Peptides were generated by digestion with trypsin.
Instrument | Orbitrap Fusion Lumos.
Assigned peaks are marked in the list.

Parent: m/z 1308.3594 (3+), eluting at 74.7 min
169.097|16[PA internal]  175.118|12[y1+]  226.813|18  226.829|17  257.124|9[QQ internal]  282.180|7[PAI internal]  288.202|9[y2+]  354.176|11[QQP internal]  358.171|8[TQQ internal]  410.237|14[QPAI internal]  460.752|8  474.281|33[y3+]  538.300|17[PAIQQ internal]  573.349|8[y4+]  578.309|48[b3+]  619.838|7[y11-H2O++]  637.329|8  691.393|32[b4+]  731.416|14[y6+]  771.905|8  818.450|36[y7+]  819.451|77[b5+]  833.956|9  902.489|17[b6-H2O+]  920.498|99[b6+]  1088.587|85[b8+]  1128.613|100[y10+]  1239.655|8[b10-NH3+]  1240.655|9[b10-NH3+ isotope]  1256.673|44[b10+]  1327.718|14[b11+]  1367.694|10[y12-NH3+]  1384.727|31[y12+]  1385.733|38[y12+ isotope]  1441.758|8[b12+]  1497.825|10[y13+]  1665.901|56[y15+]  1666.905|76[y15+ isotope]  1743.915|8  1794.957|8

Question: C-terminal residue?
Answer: R (arginine).

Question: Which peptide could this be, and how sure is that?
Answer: [+304.2071]-SADIQTPAPAANTSISATQQPAIQQPNVSGTVWIR
How sure: near certain
Other candidates: -